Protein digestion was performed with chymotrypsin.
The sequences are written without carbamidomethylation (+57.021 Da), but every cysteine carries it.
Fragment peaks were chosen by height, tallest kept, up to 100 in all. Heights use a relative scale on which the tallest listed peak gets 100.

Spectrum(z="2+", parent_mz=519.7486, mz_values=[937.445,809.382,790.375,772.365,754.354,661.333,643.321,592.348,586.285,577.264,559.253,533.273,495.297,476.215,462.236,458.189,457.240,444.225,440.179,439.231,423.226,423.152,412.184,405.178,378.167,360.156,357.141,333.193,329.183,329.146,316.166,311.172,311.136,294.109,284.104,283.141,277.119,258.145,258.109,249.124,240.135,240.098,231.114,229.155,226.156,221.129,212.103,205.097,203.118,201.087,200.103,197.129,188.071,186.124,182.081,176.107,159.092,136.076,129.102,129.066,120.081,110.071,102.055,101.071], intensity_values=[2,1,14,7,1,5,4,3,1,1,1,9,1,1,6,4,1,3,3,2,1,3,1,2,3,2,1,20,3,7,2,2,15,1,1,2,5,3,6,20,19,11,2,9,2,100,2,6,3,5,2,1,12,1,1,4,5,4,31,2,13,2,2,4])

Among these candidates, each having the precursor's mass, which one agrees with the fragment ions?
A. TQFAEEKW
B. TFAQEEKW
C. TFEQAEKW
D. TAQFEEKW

Candidate C, TFEQAEKW. Matches (b and y ions) = 6 for A, 7 for B, 10 for C and 5 for D.

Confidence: almost certain
Ions assigned:
| m/z | ion |
|---|---|
| 101.071 | imm(Q) |
| 102.055 | imm(E) |
| 120.081 | imm(F) |
| 159.092 | imm(W) |
| 200.103 | int(QA) |
| 201.087 | int(AE) |
| 205.097 | y1 |
| 221.129 | a2 |
| 231.114 | b2-H2O |
| 240.098 | int(EQ-H2O) |
| 240.135 | int(EK-H2O) |
| 249.124 | b2 |
| 258.109 | int(EQ) |
| 258.145 | int(EK) |
| 277.119 | int(FE) |
| 311.136 | int(EQA-H2O) |
| 311.172 | int(AEK-H2O) |
| 316.166 | y2-NH3 |
| 329.146 | int(EQA) |
| 329.183 | int(AEK) |
| 333.193 | y2 |
| 360.156 | b3-H2O |
| 378.167 | b3 |
| 405.178 | int(FEQ) |
| 444.225 | y3-H2O |
| 457.240 | int(QAEK) |
| 458.189 | int(EQAE) |
| 462.236 | y3 |
| 476.215 | int(FEQA) |
| 533.273 | y4 |
| 559.253 | b5-H2O |
| 577.264 | b5 |
| 643.321 | y5-H2O |
| 661.333 | y5 |
| 772.365 | y6-H2O |
| 790.375 | y6 |
| 937.445 | y7 |